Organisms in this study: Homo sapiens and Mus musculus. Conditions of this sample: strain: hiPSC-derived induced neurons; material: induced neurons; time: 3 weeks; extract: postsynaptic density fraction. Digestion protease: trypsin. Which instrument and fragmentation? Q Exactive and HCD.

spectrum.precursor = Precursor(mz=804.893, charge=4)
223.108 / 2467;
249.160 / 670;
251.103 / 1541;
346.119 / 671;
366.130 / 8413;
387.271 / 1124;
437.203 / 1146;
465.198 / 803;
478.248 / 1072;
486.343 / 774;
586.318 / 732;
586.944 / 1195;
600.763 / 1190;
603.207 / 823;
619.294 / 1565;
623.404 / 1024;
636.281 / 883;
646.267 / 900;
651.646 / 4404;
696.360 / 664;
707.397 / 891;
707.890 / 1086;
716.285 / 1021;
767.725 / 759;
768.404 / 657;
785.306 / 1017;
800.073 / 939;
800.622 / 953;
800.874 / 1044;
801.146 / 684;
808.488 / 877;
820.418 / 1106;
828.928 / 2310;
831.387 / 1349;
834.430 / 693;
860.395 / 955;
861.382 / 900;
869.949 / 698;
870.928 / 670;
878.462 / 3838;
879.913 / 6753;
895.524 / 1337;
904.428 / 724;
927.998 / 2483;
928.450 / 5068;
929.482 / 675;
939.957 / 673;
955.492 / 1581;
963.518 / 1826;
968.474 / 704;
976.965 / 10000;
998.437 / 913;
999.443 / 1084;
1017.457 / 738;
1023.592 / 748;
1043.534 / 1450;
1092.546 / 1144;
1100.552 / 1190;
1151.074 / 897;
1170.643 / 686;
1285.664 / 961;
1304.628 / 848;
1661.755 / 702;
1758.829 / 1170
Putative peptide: C[Carbamidomethyl]PTDELSLTNC[Carbamidomethyl]AVVNEKDFQSGQHVIVR
Certainty: firm
Bonds covered: 17 of 27
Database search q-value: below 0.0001
Species: Homo sapiens
Order not fixed by the main ion series: C1-E5, S7-L8, N15-E16, F19-Q20, G22-Q23, I26-R28
Fragment assignments:
  346.119 int NC[Carbamidomethyl]A
  387.271 y3+
  486.343 y4+
  603.207 b5+
  623.404 y5+
  707.397 y12++
  716.285 b6+
  767.725 y20+++
  785.306 b7-H2O+
  800.622 precursor-NH3++++
  800.874 precursor-NH3++++ isotope
  808.488 y7+
  820.418 y14-NH3++
  828.928 y14++
  834.430 y22+++
  869.949 y15-NH3++
  878.462 y15++
  895.524 y8+
  927.998 y16++
  963.518 y17++
  999.443 b9-H2O+
  1017.457 b9+
  1043.534 y18++
  1100.552 y19++
  1151.074 y20++
  1170.643 y10+
  1285.664 y11+